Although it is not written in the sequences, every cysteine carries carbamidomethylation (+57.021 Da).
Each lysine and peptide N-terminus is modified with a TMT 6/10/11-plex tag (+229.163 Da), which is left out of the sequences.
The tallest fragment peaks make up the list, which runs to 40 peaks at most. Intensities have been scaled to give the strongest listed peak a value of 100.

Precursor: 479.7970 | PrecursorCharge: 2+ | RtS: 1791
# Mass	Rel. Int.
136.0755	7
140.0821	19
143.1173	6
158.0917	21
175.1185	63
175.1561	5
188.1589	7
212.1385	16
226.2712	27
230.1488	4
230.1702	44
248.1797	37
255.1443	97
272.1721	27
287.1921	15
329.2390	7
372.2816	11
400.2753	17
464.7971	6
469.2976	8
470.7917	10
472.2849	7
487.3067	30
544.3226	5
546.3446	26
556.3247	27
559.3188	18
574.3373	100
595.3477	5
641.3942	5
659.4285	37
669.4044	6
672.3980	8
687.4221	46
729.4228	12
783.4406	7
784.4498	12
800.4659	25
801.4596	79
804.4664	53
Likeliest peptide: GISSLPR
Estimated probability: 0.99
Modifications: only the fixed ones
Chemical formula: C39[13C]4H76N11[15N]O12
Monoisotopic mass: 957.5810 Da
Precursor mass error: -1.6 ppm
Protein match: LIM domain only protein 7 (LMO7, Q8WWI1)
Observed mass: 957.579 Da
Order not shown by the fragments: none
Interpreted peaks: {"b4": 574.3373, "y2-NH3": 255.1443, "y1": 175.1185, "b5": 687.4221, "whole tag": 230.1702, "a5": 659.4285, "b3": 487.3067, "y2": 272.1721, "b4-H2O": 556.3247, "a4": 546.3446, "y1-NH3": 158.0917, "y5": 559.3188, "b2": 400.2753, "b1": 287.1921, "a2": 372.2816, "parent-H2O++": 470.7917, "y6": 672.3980, "b3-H2O": 469.2976, "y4": 472.2849, "b5-H2O": 669.4044}

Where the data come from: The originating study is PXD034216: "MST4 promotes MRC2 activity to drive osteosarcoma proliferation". Biological source: Homo sapiens. Sample conditions: strain: SaOS-2; material: osteosarcoma cells; tmt mix: MST4 overexpression and empty vector control, three replicates each. Enzymatic digestion was performed using trypsin. Fragment spectra were generated by HCD and measured on Orbitrap Fusion.